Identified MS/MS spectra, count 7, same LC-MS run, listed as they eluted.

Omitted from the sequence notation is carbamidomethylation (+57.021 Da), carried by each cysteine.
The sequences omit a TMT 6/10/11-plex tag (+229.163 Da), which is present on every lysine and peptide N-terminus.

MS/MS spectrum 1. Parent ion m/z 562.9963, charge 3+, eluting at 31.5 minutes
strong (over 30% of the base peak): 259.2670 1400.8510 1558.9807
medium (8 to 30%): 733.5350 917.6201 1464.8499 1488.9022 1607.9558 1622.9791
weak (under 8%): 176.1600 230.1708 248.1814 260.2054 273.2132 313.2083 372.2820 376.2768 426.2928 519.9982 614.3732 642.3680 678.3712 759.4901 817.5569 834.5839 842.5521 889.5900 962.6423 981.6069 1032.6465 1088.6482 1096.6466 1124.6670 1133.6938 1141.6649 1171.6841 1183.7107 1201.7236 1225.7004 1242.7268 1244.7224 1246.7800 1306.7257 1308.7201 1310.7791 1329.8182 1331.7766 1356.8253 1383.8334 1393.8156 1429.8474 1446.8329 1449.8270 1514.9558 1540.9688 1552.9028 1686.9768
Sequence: M[+15.9949]LTDM[+15.9949]TKK [90%]
Molecular formula: C64[13C]12H134N13[15N]3O21S2 | Source protein: Aerobic glycerol-3-phosphate dehydrogenase (glpD, P18158) | Residues: 14-21 | Order not shown by the fragments: L2-T3, D4-M5
Interpreted peaks: tag ion 230.1708, y1+ 376.2768, b2-CH4SO+ 426.2928, b4-CH4SO+ 642.3680, y2+ 733.5350, y3-NH3+ 817.5569, y3+ 834.5839, y4-CH4SO+ 917.6201, y5-CH4SO+ 1032.6465, y5+ 1096.6466, y6-CH4SO+ 1133.6938, y7-CH4SO+ 1246.7800, y7+ 1310.7791, precursor+ 1686.9768

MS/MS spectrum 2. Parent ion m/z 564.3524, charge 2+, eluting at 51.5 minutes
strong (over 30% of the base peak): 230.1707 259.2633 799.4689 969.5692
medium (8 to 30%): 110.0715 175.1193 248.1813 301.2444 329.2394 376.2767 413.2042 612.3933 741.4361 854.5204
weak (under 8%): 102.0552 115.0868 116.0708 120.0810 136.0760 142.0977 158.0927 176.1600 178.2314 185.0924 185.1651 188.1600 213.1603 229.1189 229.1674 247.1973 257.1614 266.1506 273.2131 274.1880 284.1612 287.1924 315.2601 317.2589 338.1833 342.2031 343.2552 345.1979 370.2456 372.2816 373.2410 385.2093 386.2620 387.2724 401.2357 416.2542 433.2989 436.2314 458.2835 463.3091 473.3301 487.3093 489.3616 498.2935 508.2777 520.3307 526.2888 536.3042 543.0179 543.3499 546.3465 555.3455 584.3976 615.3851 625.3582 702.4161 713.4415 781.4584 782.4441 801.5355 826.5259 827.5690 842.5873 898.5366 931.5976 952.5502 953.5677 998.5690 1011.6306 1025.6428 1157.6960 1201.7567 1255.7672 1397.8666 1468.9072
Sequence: VPSVEIVR [99%]
Molecular formula: C48[13C]4H91N12[15N]O14 | Source protein: Glutamate-1-semialdehyde 2,1-aminomutase (hemL, P30949) | Residues: 106-113 | Order not shown by the fragments: none
Interpreted peaks: imm E 102.0552, y1-NH3+ 158.0927, y1+ 175.1193, tag ion 230.1707, y2-NH3+ 257.1614, internal PSV-H2O 266.1506, y2+ 274.1880, internal PSV 284.1612, a1+ 301.2444, b1+ 329.2394, internal VEI 342.2031, y3-NH3+ 370.2456, y3+ 387.2724, internal PSVE 413.2042, internal PSVEI 526.2888, precursor-H2O++ 555.3455, a4+ 584.3976, b4+ 612.3933, y5+ 615.3851, internal PSVEIV 625.3582, y6+ 702.4161, a5+ 713.4415, b5+ 741.4361, y7-H2O+ 781.4584, y7-NH3+ 782.4441, y7+ 799.4689, a6+ 826.5259, b6+ 854.5204

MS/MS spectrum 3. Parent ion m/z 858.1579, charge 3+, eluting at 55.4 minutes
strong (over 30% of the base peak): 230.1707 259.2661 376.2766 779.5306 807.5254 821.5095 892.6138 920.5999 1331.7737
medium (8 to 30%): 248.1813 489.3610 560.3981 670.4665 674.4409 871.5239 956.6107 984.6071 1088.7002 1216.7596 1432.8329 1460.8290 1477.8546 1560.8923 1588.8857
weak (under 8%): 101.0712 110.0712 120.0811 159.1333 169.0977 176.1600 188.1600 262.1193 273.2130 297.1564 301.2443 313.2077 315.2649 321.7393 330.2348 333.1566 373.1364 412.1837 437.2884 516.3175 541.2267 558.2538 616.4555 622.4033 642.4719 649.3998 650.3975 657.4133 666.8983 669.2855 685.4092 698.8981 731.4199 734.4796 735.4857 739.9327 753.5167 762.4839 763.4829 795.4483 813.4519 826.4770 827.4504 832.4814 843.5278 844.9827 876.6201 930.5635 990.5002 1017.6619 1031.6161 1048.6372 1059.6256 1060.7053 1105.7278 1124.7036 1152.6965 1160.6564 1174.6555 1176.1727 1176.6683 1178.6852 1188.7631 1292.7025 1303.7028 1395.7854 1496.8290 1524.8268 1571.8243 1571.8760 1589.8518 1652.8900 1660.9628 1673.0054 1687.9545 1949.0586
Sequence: M[+15.9949]KHLPAQDEQVFNAIK [99%]
Molecular formula: C107[13C]12H193N26[15N]3O31S | Source protein: Serine hydroxymethyltransferase (glyA, P39148) | Residues: 1-16 | Order not shown by the fragments: M1-H3, P5-A6
Interpreted peaks: imm Q 101.0712, imm H 110.0712, imm F 120.0811, tag ion 230.1707, internal PAQ 297.1564, internal FNA 333.1566, internal QDE 373.1364, y1+ 376.2766, internal PAQD 412.1837, y2+ 489.3610, internal PAQDE 541.2267, y3+ 560.3981, y4-NH3+ 657.4133, internal PAQDEQ 669.2855, b2-CH4SO+ 670.4665, y4+ 674.4409, b3-CH4SO+ 807.5254, y5+ 821.5095, a3+ 843.5278, b3+ 871.5239, a4+ 956.6107, b4+ 984.6071, b5-CH4SO+ 1017.6619, y7-NH3+ 1031.6161, y7+ 1048.6372, b6-CH4SO+ 1088.7002, a6+ 1124.7036, b6+ 1152.6965, y8-NH3+ 1160.6564, b7-CH4SO+ 1216.7596, y9+ 1292.7025, b8+ 1395.7854, b9-CH4SO+ 1460.8290, a9+ 1496.8290, b9+ 1524.8268, y12-NH3+ 1571.8243, b10-CH4SO+ 1588.8857, b10+ 1652.8900, b11-CH4SO+ 1687.9545, b13-CH4SO+ 1949.0586

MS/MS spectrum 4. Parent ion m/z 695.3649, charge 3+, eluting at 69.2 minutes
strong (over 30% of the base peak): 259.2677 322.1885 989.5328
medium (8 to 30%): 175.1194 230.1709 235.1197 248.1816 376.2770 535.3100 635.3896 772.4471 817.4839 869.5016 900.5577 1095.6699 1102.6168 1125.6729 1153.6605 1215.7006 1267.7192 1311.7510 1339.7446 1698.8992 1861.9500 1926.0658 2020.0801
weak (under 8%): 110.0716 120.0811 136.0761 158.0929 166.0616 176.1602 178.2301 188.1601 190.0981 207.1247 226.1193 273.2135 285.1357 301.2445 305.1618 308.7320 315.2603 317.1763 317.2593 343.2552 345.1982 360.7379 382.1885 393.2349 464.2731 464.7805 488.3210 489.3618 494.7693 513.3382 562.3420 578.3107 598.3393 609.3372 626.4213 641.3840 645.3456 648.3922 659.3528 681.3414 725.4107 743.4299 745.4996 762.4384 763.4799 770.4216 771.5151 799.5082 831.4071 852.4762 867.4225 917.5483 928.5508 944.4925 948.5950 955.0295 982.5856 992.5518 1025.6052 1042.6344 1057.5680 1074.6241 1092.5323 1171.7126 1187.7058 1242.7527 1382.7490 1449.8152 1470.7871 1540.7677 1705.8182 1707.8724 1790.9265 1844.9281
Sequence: M[+15.9949]KEEPQWMLDFR [90%]
Molecular formula: C88[13C]8H148N20[15N]2O25S2 | Source protein: Iron-sulfur cluster assembly protein SufB (sufB, O32162) | Residues: 40-51 | Order not shown by the fragments: K2-E4, P5-Q6, M8-D10
Interpreted peaks: imm F 120.0811, y1-NH3+ 158.0929, y1+ 175.1194, tag ion 230.1709, y2-NH3+ 305.1618, y2+ 322.1885, b6++ 609.3372, y5+ 681.3414, b3-CH4SO+ 799.5082, y6+ 867.4225, b4-CH4SO+ 928.5508, b4+ 992.5518, b5-CH4SO+ 1025.6052, y8+ 1092.5323, b6-CH4SO+ 1153.6605, b7-CH4SO+ 1339.7446, b8-CH4SO+ 1470.7871, b10-CH4SO+ 1698.8992, y11+ 1707.8724

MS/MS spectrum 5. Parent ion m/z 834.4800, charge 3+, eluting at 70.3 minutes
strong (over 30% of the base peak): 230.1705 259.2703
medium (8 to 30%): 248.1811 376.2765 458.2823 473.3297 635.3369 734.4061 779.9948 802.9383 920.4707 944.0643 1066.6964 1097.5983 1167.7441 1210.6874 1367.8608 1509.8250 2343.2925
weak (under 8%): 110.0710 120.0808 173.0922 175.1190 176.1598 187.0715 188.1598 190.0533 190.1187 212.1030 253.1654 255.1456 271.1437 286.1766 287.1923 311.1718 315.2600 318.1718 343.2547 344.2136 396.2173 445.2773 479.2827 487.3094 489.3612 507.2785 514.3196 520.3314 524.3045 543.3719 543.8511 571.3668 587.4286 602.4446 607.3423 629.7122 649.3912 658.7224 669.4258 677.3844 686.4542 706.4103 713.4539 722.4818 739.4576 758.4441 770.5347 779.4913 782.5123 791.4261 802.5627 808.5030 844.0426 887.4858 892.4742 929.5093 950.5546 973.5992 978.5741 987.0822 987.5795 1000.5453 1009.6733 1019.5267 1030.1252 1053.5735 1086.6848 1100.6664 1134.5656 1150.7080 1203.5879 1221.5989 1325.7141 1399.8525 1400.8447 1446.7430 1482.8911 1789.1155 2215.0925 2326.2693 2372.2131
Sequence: GGYQVGEVDSITGPLIGRPK [99%]
Molecular formula: C106[13C]8H187N27[15N]2O33 | Source protein: Probable 3-hydroxyacyl-CoA dehydrogenase (fadN, O32178) | Residues: 228-247 | Order not shown by the fragments: P14-I16, G17-R18
Interpreted peaks: tag ion 230.1705, b1+ 287.1923, b2+ 344.2136, y1+ 376.2765, y2+ 473.3297, a3+ 479.2827, b3+ 507.2785, a4+ 607.3423, b4+ 635.3369, y4-NH3+ 669.4258, y4+ 686.4542, a5+ 706.4103, b5+ 734.4061, y5-NH3+ 782.5123, b6+ 791.4261, a7+ 892.4742, b7+ 920.4707, y7+ 1009.6733, y8+ 1066.6964, b9+ 1134.5656, y9-NH3+ 1150.7080, y9+ 1167.7441, b10-H2O+ 1203.5879, b10+ 1221.5989, y11+ 1367.8608, y12+ 1482.8911

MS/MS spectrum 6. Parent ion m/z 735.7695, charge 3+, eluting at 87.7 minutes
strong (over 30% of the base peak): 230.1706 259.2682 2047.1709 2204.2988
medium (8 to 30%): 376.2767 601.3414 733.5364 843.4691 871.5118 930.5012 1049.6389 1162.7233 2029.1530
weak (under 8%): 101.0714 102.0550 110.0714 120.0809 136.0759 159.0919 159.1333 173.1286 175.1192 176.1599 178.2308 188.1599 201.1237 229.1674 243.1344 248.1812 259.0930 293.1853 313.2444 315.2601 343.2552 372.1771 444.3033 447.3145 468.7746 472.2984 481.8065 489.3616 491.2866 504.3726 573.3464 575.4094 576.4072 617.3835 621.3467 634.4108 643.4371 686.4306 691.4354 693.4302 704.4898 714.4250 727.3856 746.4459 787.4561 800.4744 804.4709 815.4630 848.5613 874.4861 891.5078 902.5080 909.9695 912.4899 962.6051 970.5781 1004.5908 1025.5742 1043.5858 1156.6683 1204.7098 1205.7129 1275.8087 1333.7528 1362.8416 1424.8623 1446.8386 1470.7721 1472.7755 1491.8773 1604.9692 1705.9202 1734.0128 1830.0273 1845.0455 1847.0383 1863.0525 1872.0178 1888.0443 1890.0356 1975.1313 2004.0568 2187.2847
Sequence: IEELESILSNDKK [99%]
Molecular formula: C89[13C]12H172N19[15N]3O31 | Source protein: DNA topoisomerase 4 subunit A (parC, Q45066) | Residues: 449-461 | Order not shown by the fragments: none
Interpreted peaks: imm E 102.0550, tag ion 230.1706, a1+ 315.2601, b1+ 343.2552, internal EEL 372.1771, y1+ 376.2767, a2+ 444.3033, b2+ 472.2984, y4++ 481.8065, a3+ 573.3464, b3+ 601.3414, a4+ 686.4306, b4+ 714.4250, y2+ 733.5364, y9++ 746.4459, b5+ 843.4691, y3+ 848.5613, a6+ 902.5080, b6-H2O+ 912.4899, b6+ 930.5012, y4+ 962.6051, b7-H2O+ 1025.5742, b7+ 1043.5858, y5+ 1049.6389, b8+ 1156.6683, y6+ 1162.7233, y7+ 1275.8087, y8+ 1362.8416, b11+ 1472.7755, y9+ 1491.8773, y10+ 1604.9692, y11+ 1734.0128, b12+ 1830.0273, y12-H2O+ 1845.0455, y12+ 1863.0525

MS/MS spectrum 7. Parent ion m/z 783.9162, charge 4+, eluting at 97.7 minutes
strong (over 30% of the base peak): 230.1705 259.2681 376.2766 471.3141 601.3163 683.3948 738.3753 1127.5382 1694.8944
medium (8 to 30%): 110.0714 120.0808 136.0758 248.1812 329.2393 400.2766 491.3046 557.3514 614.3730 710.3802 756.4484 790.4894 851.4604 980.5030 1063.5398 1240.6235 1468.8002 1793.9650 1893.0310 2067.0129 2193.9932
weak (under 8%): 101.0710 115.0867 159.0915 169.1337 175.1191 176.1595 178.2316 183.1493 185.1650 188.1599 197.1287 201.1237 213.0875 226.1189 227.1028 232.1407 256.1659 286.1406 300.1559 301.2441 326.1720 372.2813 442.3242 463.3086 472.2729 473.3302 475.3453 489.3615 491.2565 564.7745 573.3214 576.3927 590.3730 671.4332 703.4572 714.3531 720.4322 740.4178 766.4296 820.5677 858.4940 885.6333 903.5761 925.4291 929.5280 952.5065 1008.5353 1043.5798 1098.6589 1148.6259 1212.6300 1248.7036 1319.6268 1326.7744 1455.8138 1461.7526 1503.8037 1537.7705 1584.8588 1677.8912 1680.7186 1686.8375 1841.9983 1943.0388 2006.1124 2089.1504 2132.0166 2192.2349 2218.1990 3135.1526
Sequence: VIDGPFANFTGSIEEIDYDKSK [90%]
Molecular formula: C134[13C]12H225N28[15N]3O44 | Source protein: Transcription termination/antitermination protein NusG (nusG, Q06795) | Residues: 132-153 | Order not shown by the fragments: P5-F6, G11-I13, I16-D17, Y18-D19
Interpreted peaks: imm F 120.0808, imm Y 136.0758, tag ion 230.1705, a1+ 301.2441, b1+ 329.2393, y1+ 376.2766, b2+ 442.3242, y2+ 463.3086, b3+ 557.3514, b4+ 614.3730, y3+ 820.5677, b6+ 858.4940, b7+ 929.5280, b8+ 1043.5798, y5+ 1098.6589, y7+ 1326.7744, y8+ 1455.8138, y9+ 1584.8588, y12+ 1841.9983, y13+ 1943.0388

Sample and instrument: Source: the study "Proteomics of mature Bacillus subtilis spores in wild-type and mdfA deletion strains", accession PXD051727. The sample under study is from Bacillus subtilis PY79. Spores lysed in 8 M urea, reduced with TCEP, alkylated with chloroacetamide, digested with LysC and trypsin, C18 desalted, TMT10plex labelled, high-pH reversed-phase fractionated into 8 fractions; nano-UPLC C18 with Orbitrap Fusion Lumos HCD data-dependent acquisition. Enzymatic digestion was performed using trypsin.